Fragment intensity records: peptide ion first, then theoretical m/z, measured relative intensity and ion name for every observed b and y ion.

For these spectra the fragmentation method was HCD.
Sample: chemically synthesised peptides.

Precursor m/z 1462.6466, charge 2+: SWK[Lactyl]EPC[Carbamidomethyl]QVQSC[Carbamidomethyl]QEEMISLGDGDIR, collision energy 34
1) 175.119	55.1 y1
2) 288.203	98.6 y2
3) 460.251	64.3 y4
4) 474.235	64.1 b3
5) 632.300	55.9 y6
6) 832.416	100.0 y8

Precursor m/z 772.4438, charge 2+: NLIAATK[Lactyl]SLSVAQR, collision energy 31
1) 175.119	64.3 y1
2) 228.134	100.0 b2
3) 303.178	13.5 y2
4) 341.218	68.7 b3
5) 374.215	11.9 y3
6) 412.255	29.4 b4
7) 480.777	2.1 y8++
8) 483.293	9.1 b5
9) 531.301	2.9 y9++
10) 560.315	45.6 y5
11) 584.340	1.6 b6
12) 621.359	9.3 b12++
13) 673.399	25.9 y6
14) 760.431	72.7 y7
15) 784.456	0.9 b7
16) 960.547	33.6 y8
17) 1061.595	66.8 y9
18) 1132.632	79.1 y10
19) 1170.673	0.9 b11
20) 1203.669	82.9 y11
21) 1316.753	8.6 y12

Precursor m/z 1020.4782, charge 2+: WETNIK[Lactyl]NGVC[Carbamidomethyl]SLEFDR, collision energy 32
1) 175.119	49.8 y1
2) 290.146	19.9 y2
3) 316.129	100.0 b2
4) 417.177	23.7 b3
5) 437.214	39.5 y3
6) 531.220	23.7 b4
7) 566.257	46.2 y4
8) 644.304	46.5 b5
9) 679.341	17.9 y5
10) 737.853	5.4 b12++
11) 766.373	43.0 y6
12) 844.420	10.3 b6
13) 926.404	1.0 y7
14) 927.439	9.9 y15++
15) 958.463	5.4 b7
16) 1015.484	7.1 b8
17) 1082.494	22.6 y9
18) 1114.553	2.1 b9
19) 1474.699	6.4 b12
20) 1724.827	3.5 y14

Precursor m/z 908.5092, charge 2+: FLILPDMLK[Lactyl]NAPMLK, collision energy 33
1) 147.113	2.8 y1
2) 260.197	5.1 y2
3) 261.160	100.0 b2
4) 374.244	32.0 b3
5) 391.237	1.6 y3
6) 437.247	0.3 y7++
7) 487.328	2.2 b4
8) 488.290	26.9 y4
9) 559.327	9.8 y5
10) 665.349	10.3 y11++
11) 673.370	13.5 y6
12) 721.891	2.6 y12++
13) 830.448	0.5 b7
14) 873.486	12.4 y7
15) 986.570	6.4 y8
16) 1117.611	8.9 y9
17) 1232.638	7.7 y10
18) 1328.728	0.3 b11
19) 1329.691	63.6 y11
20) 1442.775	9.2 y12
21) 1555.859	3.0 y13

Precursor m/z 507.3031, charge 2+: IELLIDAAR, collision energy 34
1) 175.119	87.3 y1
2) 243.134	94.4 b2
3) 246.156	5.4 y2
4) 317.193	34.7 y3
5) 356.218	25.7 b3
6) 432.220	24.7 y4
7) 545.304	54.9 y5
8) 658.388	49.1 y6
9) 771.472	100.0 y7
10) 900.515	52.9 y8

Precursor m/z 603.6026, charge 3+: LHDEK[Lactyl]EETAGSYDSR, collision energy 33
1) 175.119	16.9 y1
2) 251.150	19.2 b2
3) 262.151	54.8 y2
4) 270.624	1.3 y4++
5) 314.140	2.2 y5++
6) 348.172	4.8 b5++
7) 366.177	7.8 b3
8) 377.178	10.7 y3
9) 412.693	6.6 b6++
10) 428.693	0.5 y8++
11) 477.214	4.0 b7++
12) 495.220	10.9 b4
13) 527.738	5.8 b8++
14) 540.241	18.1 y4
15) 627.273	21.9 y5
16) 684.295	100.0 y6
17) 695.336	34.3 b5
18) 755.332	46.3 y7
19) 824.378	31.3 b6
20) 856.380	22.5 y8
21) 953.421	16.5 b7
22) 985.422	4.8 y9
23) 1054.469	6.7 b8
24) 1114.465	1.1 y10
25) 1125.506	1.1 b9
26) 1182.527	1.0 b10

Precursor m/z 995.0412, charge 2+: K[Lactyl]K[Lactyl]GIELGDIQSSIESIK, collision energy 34
1) 147.113	100.0 y1
2) 347.229	41.3 y3
3) 401.239	64.3 b2
4) 458.261	84.3 b3
5) 571.345	48.2 b4
6) 763.420	35.3 y7
7) 891.478	33.0 y8
8) 1176.611	60.4 y11
9) 1289.695	66.8 y12
10) 1418.737	49.5 y13
11) 1588.843	94.5 y15

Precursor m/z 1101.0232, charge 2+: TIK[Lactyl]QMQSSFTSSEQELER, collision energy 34
1) 175.119	100.0 y1
2) 415.255	56.1 b3
3) 417.246	36.3 y3
4) 543.314	18.7 b4
5) 546.288	16.9 y4
6) 674.347	30.5 y5
7) 674.354	30.5 b5
8) 890.421	35.2 y7
9) 977.453	51.0 y8
10) 1078.501	51.2 y9
11) 1225.570	39.9 y10
12) 1312.602	36.4 y11
13) 1399.634	64.3 y12
14) 1527.692	25.5 y13
15) 1527.700	25.5 b13
16) 1658.733	31.3 y14

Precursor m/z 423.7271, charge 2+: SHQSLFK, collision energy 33
1) 147.113	100.0 y1
2) 225.098	29.0 b2
3) 294.181	49.2 y2
4) 353.157	27.8 b3
5) 407.265	14.7 y3
6) 440.189	41.4 b4
7) 494.297	54.9 y4
8) 553.273	12.1 b5
9) 700.341	2.7 b6

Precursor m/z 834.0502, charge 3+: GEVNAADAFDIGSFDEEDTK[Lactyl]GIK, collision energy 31
1) 147.113	78.1 y1
2) 187.071	87.8 b2
3) 260.197	11.5 y2
4) 286.140	37.2 b3
5) 309.695	1.8 y5++
6) 317.218	68.0 y3
7) 400.183	15.7 b4
8) 471.220	43.8 b5
9) 496.251	7.7 y8++
10) 517.334	28.2 y4
11) 542.257	32.2 b6
12) 553.764	1.1 y9++
13) 618.382	44.0 y5
14) 627.298	6.6 y10++
15) 657.284	18.9 b7
16) 670.814	2.4 y11++
17) 699.325	12.3 y12++
18) 728.321	19.8 b8
19) 733.409	57.3 y6
20) 755.867	6.0 y13++
21) 813.381	6.4 y14++
22) 862.452	61.8 y7
23) 875.389	18.0 b9
24) 886.915	6.1 y15++
25) 922.433	6.4 y16++
26) 990.416	33.6 b10
27) 991.494	65.8 y8
28) 1015.465	0.9 y18++
29) 1103.500	5.3 b11
30) 1106.521	100.0 y9
31) 1160.522	10.0 b12
32) 1247.554	4.7 b13
33) 1253.590	33.2 y10
34) 1340.622	23.2 y11
35) 1397.643	50.6 y12
36) 1509.649	1.4 b15
37) 1510.727	3.0 y13
38) 1625.754	1.2 y14
39) 1843.860	1.1 y16

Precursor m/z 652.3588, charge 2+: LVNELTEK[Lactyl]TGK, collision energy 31
1) 147.113	45.8 y1
2) 204.134	17.8 y2
3) 213.160	63.1 b2
4) 305.182	32.9 y3
5) 327.203	22.5 b3
6) 368.198	0.9 y6++
7) 456.245	15.9 b4
8) 500.271	0.9 b8++
9) 505.298	32.1 y4
10) 546.283	0.9 y9++
11) 595.817	4.7 y10++
12) 634.341	41.6 y5
13) 670.377	1.1 b6
14) 735.388	95.6 y6
15) 799.420	3.5 b7
16) 848.472	64.1 y7
17) 977.515	24.8 y8
18) 1091.558	100.0 y9
19) 1190.626	5.6 y10

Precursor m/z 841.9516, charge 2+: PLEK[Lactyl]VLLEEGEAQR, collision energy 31
1) 175.119	29.9 y1
2) 211.144	32.3 b2
3) 303.178	9.0 y2
4) 340.187	39.7 b3
5) 374.215	18.6 y3
6) 466.228	0.7 y8++
7) 540.303	53.1 b4
8) 560.279	17.9 y5
9) 562.316	0.3 b9++
10) 639.371	34.2 b5
11) 689.321	24.8 y6
12) 752.455	18.1 b6
13) 818.364	41.0 y7
14) 865.539	3.8 b7
15) 931.448	45.9 y8
16) 994.582	2.4 b8
17) 1044.532	100.0 y9
18) 1123.625	0.2 b9
19) 1143.600	33.0 y10
20) 1343.717	15.7 y11
21) 1380.726	0.4 b12
22) 1472.759	16.6 y12
23) 1585.843	2.4 y13

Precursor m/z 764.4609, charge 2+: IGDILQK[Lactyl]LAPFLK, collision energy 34
1) 147.113	12.9 y1
2) 171.113	7.8 b2
3) 260.197	23.5 y2
4) 286.140	93.7 b3
5) 399.224	26.1 b4
6) 407.265	8.3 y3
7) 477.287	2.3 b8++
8) 504.318	100.0 y4
9) 508.811	2.0 y8++
10) 512.308	6.2 b5
11) 575.355	37.4 y5
12) 640.366	4.1 b6
13) 688.439	22.7 y6
14) 840.483	4.2 b7
15) 888.555	28.5 y7
16) 1016.614	22.4 y8
17) 1129.698	29.6 y9
18) 1357.809	2.4 y11

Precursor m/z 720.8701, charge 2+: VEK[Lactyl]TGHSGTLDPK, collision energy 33
1) 147.113	10.1 y1
2) 229.118	5.0 b2
3) 244.166	100.0 y2
4) 359.193	2.8 y3
5) 429.234	7.1 b3
6) 456.233	1.2 y9++
7) 530.282	1.5 b4
8) 606.815	3.7 y11++
9) 630.346	2.4 y6
10) 671.336	2.4 y12++
11) 717.378	4.5 y7
12) 724.362	8.0 b6
13) 811.394	5.7 b7
14) 854.437	3.9 y8
15) 868.416	2.0 b8
16) 911.458	6.2 y9
17) 969.464	15.9 b9
18) 1012.506	8.8 y10
19) 1082.548	3.0 b10
20) 1197.575	42.5 b11
21) 1212.622	2.1 y11